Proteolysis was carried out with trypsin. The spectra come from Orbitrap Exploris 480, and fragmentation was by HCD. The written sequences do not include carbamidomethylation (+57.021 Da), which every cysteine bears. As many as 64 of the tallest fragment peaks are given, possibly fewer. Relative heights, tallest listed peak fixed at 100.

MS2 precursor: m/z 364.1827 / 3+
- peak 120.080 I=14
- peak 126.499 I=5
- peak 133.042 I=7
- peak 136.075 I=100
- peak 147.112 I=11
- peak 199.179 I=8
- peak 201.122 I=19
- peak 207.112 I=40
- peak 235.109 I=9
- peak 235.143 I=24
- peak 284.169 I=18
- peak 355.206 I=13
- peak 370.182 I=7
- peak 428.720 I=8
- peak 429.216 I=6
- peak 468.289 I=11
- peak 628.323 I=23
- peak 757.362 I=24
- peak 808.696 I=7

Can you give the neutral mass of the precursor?
In daltons, 1089.526, from (m/z − 1.00728) × 3.

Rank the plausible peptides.
AYVECLAHK, probability 0.99

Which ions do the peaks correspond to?
ion	m/z
C(cam) immonium	133.042
Y immonium	136.075
y1	147.112
a2	207.112
b2	235.109
y2	284.169
y3	355.206
y6-H2O 2+	370.182
y7 2+	428.720
y4	468.289
y5	628.323
y6	757.362

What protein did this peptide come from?
Phosphofurin acidic cluster sorting protein 2 (pacs-1, Q95QA3), residues 486 to 494.

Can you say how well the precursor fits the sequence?
The calculated value is m/z 364.1832, and the resulting error is -1.3 ppm.

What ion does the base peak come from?
The identity of the m/z 136.075 peak is Y immonium: the immonium ion of tyrosine.

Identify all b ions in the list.
b2.